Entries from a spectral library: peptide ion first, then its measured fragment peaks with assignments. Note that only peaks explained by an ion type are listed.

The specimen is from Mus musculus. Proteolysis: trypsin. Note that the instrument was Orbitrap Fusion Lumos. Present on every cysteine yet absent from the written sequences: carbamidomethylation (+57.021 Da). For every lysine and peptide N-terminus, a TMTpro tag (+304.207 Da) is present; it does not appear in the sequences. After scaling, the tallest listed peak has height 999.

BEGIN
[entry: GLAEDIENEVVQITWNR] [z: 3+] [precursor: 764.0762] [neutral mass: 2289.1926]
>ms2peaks
	101.071 : 31 immonium Q
	102.055 : 134 immonium E
	112.087 : 17 immonium R-NH3
	158.093 : 22 y1-NH3
	159.092 : 39 immonium W
	175.120 : 104 y1
	197.129 : 19 int. IT-H2O
	201.087 : 24 int. AE
	201.124 : 67 int. DI-CO
	215.139 : 22 int. IT
	216.098 : 33 int. EN-CO
	226.083 : 124 int. EN-H2O
	227.065 : 36 int. ED-H2O
	228.134 : 58 int. VQ
	229.119 : 29 int. DI
	243.135 : 21 int. IE
	244.094 : 125 int. EN
	245.076 : 55 int. ED
	260.140 : 26 int. TW-CO
	272.137 : 78 y2-NH3
	288.134 : 27 int. TW
	289.164 : 52 y2
	305.215 : 29 tag ion
	316.114 : 32 int. AED
	327.203 : 21 int. VVQ
	340.149 : 14 int. EDI-H2O
	343.161 : 23 int. NEV
	355.126 : 25 int. ENE-H2O
	358.162 : 16 int. EDI
	362.238 : 51 b1
	373.138 : 28 int. ENE
	447.327 : 27 a2
	458.217 : 35 y3-NH3
	475.242 : 82 y3
	475.322 : 172 b2
	518.365 : 24 a3
	546.359 : 240 b3
	559.263 : 25 y4-NH3
	576.290 : 210 y4
	647.402 : 22 a4
	675.402 : 184 b4
	689.375 : 142 y5
	772.417 : 33 b5-H2O
	790.429 : 999 b5
	799.425 : 25 y6-H2O
	800.406 : 52 y6-NH3
	817.434 : 193 y6
	875.520 : 30 a6
	899.481 : 20 y7-NH3
	903.513 : 185 b6
	916.502 : 314 y7
	1004.560 : 14 a7
	1014.544 : 17 b7-H2O
	1015.573 : 124 y8
	1032.558 : 127 b7
	1145.609 : 18 precursor^2
	1241.641 : 16 y10-NH3
	1258.651 : 59 y10
	1275.636 : 32 b9
	1387.710 : 16 y11
	1388.723 : 19 y11 M+1
END
Certainty: 99%